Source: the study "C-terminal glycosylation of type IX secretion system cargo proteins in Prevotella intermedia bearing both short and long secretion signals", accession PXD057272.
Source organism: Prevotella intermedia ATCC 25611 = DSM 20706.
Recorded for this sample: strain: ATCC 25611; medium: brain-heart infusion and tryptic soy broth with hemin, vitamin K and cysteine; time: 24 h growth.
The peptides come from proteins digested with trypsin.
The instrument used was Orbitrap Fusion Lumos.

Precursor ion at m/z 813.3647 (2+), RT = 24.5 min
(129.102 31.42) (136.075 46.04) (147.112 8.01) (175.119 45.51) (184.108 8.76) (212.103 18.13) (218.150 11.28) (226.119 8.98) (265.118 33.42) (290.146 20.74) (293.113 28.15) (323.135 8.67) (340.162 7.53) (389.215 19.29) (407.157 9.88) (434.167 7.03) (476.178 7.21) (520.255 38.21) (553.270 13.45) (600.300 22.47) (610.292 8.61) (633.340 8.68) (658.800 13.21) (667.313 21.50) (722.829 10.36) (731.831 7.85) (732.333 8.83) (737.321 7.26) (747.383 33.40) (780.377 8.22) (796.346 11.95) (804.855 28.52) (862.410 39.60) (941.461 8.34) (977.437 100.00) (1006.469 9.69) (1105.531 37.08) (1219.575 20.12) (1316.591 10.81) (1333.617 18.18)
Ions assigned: y1 175.119; y2 290.146; y3 389.215; y4 520.255; y5 633.340; y6 747.383; y7 862.410; y8 977.437; y9 1105.531; y9^2+ 553.270; y10 1219.575; y10^2+ 610.292; y11 1333.617; y11^2+ 667.313; y12^2+ 731.831; b2 293.113; b3 407.157; y11-NH3 1316.591; y11-NH3^2+ 658.800; y12-H2O^2+ 722.829; a2 265.118; precursor-NH3^2+ 804.855; immonium Y 136.075; y12^2+ M+1 732.333
Sequences that fit:
1. YENNKDDNIMVDR	99%
Calculated monoisotopic mass: 1624.7151 Da
Precursor error: -0.2 ppm
Cleavages seen: 12 of 12
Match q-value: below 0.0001